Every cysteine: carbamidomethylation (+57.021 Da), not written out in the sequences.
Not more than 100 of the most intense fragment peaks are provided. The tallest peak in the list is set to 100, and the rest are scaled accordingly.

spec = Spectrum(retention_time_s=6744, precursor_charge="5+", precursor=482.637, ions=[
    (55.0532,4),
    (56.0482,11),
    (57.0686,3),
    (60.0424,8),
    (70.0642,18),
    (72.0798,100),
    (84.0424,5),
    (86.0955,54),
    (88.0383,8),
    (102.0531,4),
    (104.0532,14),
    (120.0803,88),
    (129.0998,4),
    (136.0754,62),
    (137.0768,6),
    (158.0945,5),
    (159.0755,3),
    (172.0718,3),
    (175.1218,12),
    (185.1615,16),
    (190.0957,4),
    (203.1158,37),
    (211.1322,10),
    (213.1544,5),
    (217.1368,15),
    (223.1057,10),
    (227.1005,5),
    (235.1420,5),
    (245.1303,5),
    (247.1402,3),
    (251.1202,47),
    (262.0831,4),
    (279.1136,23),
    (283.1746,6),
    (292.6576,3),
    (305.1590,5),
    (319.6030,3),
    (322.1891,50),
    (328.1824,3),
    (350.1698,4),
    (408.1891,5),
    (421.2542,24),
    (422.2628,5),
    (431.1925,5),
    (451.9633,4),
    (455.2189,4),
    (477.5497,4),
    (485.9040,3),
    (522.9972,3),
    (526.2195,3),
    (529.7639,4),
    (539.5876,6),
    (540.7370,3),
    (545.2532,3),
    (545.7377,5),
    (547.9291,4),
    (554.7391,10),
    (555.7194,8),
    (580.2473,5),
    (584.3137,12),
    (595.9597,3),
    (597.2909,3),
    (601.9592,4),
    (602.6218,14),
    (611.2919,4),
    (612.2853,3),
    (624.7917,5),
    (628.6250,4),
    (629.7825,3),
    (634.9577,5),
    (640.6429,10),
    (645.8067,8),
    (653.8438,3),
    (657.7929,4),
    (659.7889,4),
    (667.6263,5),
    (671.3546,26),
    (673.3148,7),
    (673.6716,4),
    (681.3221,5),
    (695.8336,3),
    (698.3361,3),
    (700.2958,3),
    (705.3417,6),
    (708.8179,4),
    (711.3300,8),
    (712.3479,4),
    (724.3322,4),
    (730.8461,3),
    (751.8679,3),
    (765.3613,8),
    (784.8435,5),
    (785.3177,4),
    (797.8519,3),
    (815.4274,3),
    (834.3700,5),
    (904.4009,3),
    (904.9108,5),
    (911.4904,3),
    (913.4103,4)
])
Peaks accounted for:
70.0642: immonium P
72.0798: immonium V
86.0955: immonium L/I
88.0383: immonium D
104.0532: immonium M
120.0803: immonium F
136.0754: immonium Y
137.0768: immonium Y M+1
158.0945: y_1-NH3
159.0755: internal-AS
175.1218: y_1
211.1322: y_3²⁺
217.1368: internal-ML-CO
227.1005: internal-PE
245.1303: internal-ML
251.1202: a_2
279.1136: b_2
292.6576: y_4²⁺
305.1590: y_2-NH3
322.1891: y_2
350.1698: internal-SYV
421.2542: y_3
545.7377: y_9-H2O²⁺
554.7391: y_9²⁺
584.3137: y_4
601.9592: y_15³⁺
611.2919: y_10²⁺
671.3546: y_5
673.3148: y_17³⁺
724.3322: y_12²⁺
784.8435: b_13²⁺
904.4009: b_16-H2O²⁺
904.9108: b_16-NH3²⁺
913.4103: b_16²⁺
Peptide: FMLVDDKLPELDNVASYVFR and a calcium ion in place of two protons (+37.947 Da), position not fixed by the fragments (probable)
Source protein: ABC transporter (HFX_1477, I3R4M5)
Location: 143-162
Organism: Haloferax mediterranei
Observed mass: 2408.149 Da

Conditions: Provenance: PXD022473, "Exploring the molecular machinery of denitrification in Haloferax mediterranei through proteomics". Sample origin: Haloferax mediterranei ATCC 33500. The protease here was trypsin. Which fragmentation method? CID.